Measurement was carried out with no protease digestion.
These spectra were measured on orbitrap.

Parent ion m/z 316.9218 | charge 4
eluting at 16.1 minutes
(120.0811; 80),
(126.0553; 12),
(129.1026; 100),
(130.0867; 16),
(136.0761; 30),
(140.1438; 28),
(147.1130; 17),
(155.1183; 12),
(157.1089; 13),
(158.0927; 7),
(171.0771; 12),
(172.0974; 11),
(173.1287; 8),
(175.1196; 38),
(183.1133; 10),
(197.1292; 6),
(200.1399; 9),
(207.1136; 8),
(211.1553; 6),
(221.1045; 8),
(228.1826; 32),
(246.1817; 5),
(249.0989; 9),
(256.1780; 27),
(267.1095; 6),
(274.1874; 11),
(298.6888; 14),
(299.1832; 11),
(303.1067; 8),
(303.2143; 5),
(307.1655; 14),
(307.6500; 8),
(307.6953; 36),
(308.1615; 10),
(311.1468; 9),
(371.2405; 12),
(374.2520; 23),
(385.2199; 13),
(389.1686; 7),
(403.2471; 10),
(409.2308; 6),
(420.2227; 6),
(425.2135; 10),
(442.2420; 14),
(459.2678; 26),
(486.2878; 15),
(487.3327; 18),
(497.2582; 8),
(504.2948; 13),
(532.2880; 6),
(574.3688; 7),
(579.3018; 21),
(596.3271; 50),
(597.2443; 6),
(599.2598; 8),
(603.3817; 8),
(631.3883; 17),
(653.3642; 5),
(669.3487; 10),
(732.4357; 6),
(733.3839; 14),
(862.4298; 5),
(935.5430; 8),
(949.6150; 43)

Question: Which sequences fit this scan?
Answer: RVFEHHGQVR
Posterior probability: 0.99

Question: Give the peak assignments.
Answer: 120.0811 = b2-NH3^2, 596.3271 = y5, 175.1196 = y1, 228.1826 = a2, 256.1780 = b2, 459.2678 = y4, 579.3018 = y5-NH3, 442.2420 = y4-NH3, 733.3839 = y6, 157.1089 = y1-H2O, 385.2199 = y3-NH3, 504.2948 = a4, 274.1874 = y2, 403.2471 = b3, 669.3487 = b5, 158.0927 = y1-NH3, 532.2880 = b4, 862.4298 = y7

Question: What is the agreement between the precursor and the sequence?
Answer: m/z (calc) = 316.9219; error = -0.3 ppm.

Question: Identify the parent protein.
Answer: General transcription factor IIH subunit 2-like protein (GTF2H2C, Q6P1K8), residues 45 to 54; number of other genes with the same peptide: 1.

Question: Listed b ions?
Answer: b2, b3, b4 and b5.

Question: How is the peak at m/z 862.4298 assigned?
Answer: That peak, m/z 862.4298, is y7: the last 7 residues (EHHGQVR), charge 1+.